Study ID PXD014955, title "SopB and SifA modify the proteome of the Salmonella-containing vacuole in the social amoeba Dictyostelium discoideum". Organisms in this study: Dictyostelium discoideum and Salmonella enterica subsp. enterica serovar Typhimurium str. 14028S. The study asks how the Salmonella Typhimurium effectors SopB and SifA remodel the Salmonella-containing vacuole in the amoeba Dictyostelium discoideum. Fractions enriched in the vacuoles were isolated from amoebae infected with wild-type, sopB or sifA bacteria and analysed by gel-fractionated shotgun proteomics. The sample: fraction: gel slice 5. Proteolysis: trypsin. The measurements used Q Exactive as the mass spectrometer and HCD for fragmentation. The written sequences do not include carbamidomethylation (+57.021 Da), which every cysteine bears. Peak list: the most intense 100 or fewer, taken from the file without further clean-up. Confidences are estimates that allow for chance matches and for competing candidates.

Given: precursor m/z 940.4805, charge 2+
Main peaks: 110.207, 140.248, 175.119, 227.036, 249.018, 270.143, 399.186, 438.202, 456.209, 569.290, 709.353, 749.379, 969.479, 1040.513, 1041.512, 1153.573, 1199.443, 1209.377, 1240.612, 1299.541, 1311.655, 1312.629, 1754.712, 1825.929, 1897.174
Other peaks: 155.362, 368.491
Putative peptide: [+27.9949]-IQEGIASLAGYAEVFQR (prob. 90%)
Modified residues: formylation on the N-terminus; Share of listed intensity explained: 78%; Protein: Propionyl-CoA carboxylase beta chain, mitochondrial (pccB, Q8T131); Taxon: Dictyostelium discoideum; Observed mass: 1878.946 Da; Residues whose order the peaks leave open: I1-Q2, G10-Y11, A12-Q16
Marked peaks: 175.12: y1, 270.14: b2, 399.19: b3, 438.20: b4-H2O, 456.21: b4, 569.29: b5, 709.35: b7-H2O, 749.38: y6, 969.48: y8, 1040.51: y9, 1041.51: y9 isotope, 1153.57: y10, 1240.61: y11, 1311.66: y12